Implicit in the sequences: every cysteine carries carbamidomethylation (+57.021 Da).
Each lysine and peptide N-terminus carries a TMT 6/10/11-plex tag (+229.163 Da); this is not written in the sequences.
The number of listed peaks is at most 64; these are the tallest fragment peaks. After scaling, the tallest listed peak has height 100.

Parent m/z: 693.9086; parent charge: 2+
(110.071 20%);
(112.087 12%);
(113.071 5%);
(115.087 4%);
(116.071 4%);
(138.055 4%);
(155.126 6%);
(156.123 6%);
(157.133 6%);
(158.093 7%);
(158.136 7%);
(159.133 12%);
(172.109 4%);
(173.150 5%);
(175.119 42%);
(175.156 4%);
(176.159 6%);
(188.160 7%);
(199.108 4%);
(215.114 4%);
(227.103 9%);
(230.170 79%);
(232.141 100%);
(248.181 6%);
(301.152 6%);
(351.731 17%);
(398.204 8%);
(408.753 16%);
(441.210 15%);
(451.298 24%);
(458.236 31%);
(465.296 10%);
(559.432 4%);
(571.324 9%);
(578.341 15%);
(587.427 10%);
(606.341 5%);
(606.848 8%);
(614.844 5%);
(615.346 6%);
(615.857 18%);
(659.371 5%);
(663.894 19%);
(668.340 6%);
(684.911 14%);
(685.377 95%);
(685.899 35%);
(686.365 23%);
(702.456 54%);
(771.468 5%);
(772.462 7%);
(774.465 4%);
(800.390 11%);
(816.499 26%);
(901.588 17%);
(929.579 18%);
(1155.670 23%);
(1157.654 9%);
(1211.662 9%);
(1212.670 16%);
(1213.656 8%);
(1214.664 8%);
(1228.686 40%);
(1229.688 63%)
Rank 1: KDNIPEGR
Match confidence: firm
Theoretical neutral mass: 1385.8033 Da; Mass error: -0.4 ppm; Intensity explained: 46%; Bonds covered: 6 of 7; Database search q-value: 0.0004; Protein: Complement C3 (C3, Q2UVX4); Location: 426-433; Protein's organism: Bos taurus; Neutral mass: 1385.803 Da; Order not fixed by the main ion series: P5-E6
Fragment ions:
| m/z | ion |
|---|---|
| 112.087 | Imm-R-NH3 |
| 158.093 | y(1)-NH3 |
| 175.119 | y(1) |
| 215.114 | y(2)-NH3 |
| 230.170 | tag ion |
| 232.141 | y(2) |
| 441.210 | y(4)-NH3 |
| 458.236 | y(4) |
| 465.296 | b(4) 2+ |
| 559.432 | a(1) |
| 571.324 | y(5) |
| 578.341 | b(6) 2+ |
| 587.427 | b(1) |
| 606.848 | b(7) 2+ |
| 668.340 | y(6)-NH3 |
| 702.456 | b(2) |
| 800.390 | y(7) |
| 816.499 | b(3) |
| 901.588 | a(4) |
| 929.579 | b(4) |
| 1155.670 | b(6) |

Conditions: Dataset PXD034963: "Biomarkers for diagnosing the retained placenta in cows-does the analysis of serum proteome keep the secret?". In terms of species, the sample is from Bos taurus. Experimental condition: material: serum; time: 12-24 h after calving; mixed groups: retained placenta and physiologic puerperium samples plus pooled internal standard. Protein cleavage by trypsin. Instrument used: Q Exactive.